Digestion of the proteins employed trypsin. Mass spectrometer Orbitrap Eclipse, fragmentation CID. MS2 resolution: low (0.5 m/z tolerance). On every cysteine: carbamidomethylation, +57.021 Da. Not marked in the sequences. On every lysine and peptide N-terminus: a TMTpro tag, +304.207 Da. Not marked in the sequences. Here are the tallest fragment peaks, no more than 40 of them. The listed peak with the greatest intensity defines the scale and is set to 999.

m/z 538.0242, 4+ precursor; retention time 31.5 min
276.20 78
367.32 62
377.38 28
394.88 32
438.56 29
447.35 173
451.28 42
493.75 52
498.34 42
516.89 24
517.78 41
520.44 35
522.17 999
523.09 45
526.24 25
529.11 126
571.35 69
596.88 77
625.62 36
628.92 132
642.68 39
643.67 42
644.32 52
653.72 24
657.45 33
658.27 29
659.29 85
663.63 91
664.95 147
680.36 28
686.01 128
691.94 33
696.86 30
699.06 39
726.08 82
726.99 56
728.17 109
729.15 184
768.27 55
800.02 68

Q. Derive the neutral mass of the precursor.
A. First m/z − 1.00728, then × 4: 2148.068 Da.

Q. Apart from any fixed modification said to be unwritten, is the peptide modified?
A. Yes. The peptide carries the following: oxidation on M4.

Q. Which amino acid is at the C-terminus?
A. Arginine (R).

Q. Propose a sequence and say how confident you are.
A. RYEM[+15.9949]LQDNVEGYRR
How sure: 0.99
Runners-up: none

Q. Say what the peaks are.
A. {"680.36": "y5", "447.35": "y7^2+", "699.06": "y11^2+", "628.92": "b7^2+", "686.01": "b8^2+", "800.02": "b10^2+", "659.29": "b13^3+"}

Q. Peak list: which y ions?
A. y5, y7 and y11.

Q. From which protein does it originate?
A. Nucleoprotein TPR (TPR, P12270), residues 724 to 737.

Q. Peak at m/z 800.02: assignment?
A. m/z 800.02 corresponds to b10^2+, i.e. the first 10 residues (RYEMLQDNVE), charge 2+.